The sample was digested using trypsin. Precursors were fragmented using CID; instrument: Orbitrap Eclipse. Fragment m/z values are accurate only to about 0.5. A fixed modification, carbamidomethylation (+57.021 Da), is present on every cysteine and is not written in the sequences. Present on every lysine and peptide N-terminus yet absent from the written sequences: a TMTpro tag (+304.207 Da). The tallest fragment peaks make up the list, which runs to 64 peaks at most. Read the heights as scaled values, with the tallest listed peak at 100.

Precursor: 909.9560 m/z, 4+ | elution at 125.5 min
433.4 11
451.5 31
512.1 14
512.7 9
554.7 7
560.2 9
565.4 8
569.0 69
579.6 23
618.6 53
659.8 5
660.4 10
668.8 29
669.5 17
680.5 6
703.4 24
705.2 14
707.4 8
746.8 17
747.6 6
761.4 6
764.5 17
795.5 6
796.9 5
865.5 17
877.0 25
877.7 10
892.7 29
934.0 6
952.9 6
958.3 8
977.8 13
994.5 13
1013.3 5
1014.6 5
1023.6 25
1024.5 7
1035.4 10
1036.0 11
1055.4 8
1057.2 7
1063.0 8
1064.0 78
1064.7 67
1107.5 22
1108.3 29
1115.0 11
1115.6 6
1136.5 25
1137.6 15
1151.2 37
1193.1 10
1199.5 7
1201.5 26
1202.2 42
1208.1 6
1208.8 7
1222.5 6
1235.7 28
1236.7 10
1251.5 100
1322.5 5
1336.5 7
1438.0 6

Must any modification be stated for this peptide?
Nope.

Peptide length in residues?
27 residues in total.

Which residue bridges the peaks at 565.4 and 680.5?
The difference is 115.1, which corresponds to aspartate (D), residue mass 115.0.

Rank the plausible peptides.
FLDDNNIVTSSGDTTCALWDIETGQQK, confident

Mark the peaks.
451.5,y1+
579.6,y2+
707.4,y3+
764.5,y4+
865.5,y5+
994.5,y6+
705.2,y9++
761.4,y10++
796.9,y11++
877.0,y12++
1035.4,y15++
1064.0,y16++
1151.2,y18++
1201.5,y19++
1251.5,y20++
565.4,b2+
680.5,b3+
795.5,b4+
1023.6,b6+
1136.5,b7+
569.0,b7++
1235.7,b8+
618.6,b8++
892.7,b14++
1115.0,b18++
1208.1,b19++
1322.5,b21++
934.0,b15-H2O++
433.4,y5++ or y1-H2O+
1107.5,y7+ or y17++
1024.5,b6+ M+1
1137.6,b7+ M+1
1236.7,b8+ M+1

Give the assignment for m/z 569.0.
Assignment for m/z 569.0: b7++, i.e. the first 7 residues (FLDDNNI), charge 2+.

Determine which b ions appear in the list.
b2, b3, b4, b6, b7, b8, b14, b18, b19 and b21.